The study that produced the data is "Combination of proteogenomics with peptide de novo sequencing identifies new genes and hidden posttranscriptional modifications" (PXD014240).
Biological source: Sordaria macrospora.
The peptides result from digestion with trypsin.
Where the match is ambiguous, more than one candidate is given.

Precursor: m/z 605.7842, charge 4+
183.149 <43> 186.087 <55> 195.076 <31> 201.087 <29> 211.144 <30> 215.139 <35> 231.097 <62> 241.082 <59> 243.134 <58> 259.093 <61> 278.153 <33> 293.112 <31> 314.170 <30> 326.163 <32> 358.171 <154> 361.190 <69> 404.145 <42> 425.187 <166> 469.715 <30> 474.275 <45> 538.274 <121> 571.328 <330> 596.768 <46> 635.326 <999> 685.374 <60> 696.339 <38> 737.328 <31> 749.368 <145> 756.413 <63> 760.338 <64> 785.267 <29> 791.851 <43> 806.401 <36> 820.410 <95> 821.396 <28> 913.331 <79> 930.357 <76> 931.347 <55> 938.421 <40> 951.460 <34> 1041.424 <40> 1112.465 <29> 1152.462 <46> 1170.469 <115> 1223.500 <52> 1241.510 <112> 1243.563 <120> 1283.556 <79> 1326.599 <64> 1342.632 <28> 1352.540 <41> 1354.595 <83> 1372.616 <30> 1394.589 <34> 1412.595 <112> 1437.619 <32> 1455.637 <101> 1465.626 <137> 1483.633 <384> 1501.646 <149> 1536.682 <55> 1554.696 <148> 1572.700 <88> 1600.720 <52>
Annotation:
635.326: y5
1483.633: b12-H2O
571.328: y5-CH4SO
425.187: y3
1501.646: b12
749.368: y6
538.274: y4
1170.469: b9-H2O
1412.595: b11-H2O
820.410: y7
1283.556: b10-H2O
913.331: b7-H2O
361.190: y3-CH4SO
756.413: y7-CH4SO
231.097: a2
259.093: b2
685.374: y6-CH4SO
241.082: b2-H2O
243.134: int EL
186.087: int AN
931.347: b7
1600.720: b13
474.275: y4-CH4SO
183.149: int PI-CO
791.851: b13-H2O²⁺
404.145: b3-H2O
1041.424: b8-H2O
215.139: int EL-CO
278.153: y2
293.112: int EY
211.144: int PI
314.170: int LEA
785.267: b6-H2O
201.087: int EA
Ranking:
1. EEYEDHQKELEAVANPIM(+15.99)MK	0.75
2. EEYEDHQKELEAVANPIMM(+15.99)K	0.15
Positional isomers that this scan does not fully resolve.
Protein: Heat shock protein 70 (SMACR_08900, A0A8S8ZGZ7); Organism: Sordaria macrospora